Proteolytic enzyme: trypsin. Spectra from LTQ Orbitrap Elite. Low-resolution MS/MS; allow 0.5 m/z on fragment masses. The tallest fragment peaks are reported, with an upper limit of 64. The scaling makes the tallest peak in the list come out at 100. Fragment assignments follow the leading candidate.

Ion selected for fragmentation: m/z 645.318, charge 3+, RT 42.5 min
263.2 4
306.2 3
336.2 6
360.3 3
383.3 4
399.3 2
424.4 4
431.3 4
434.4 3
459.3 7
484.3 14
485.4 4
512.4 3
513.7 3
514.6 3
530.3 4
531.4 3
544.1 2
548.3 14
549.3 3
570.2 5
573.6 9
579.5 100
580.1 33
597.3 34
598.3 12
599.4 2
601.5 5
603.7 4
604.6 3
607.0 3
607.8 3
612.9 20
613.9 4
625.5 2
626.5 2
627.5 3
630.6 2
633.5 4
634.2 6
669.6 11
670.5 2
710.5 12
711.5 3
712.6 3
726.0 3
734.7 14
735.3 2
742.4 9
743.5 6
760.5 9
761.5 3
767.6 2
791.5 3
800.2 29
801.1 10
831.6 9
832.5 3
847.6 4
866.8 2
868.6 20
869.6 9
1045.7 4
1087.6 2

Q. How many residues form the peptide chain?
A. Peptide length = 16 residues.

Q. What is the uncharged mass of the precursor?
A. In daltons, 1932.932, from (m/z − 1.00728) × 3.

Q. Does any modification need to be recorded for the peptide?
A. Yes, this peptide carries carbamidomethylation on C5.

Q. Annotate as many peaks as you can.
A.
  383.3 y(3) +AHR
  484.3 y(4) +T
  710.5 y(6) +LI
  847.6 y(7) +H
  734.7 y(12) 2+
  800.2 y(13) 2+ +M
  868.6 y(14) 2+ +H
  579.5 y(14) 3+
  336.2 b(3) +VVH
  742.4 b(6) +MC(+57.02)D
  1087.6 b(9) +MLT
  612.9 b(10) 2+ +H
  669.6 b(11) 2+ +L
  573.6 y(14)-H2O 3+ or y(14)-NH3 3+
  597.3 y(5) or y(10) 2+
  485.4 y(4) isotope
  711.5 y(6) isotope

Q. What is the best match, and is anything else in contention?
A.
#1 VVHMC(+57.02)DMLTHLITAHR | 90%

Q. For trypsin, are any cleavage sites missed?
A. No.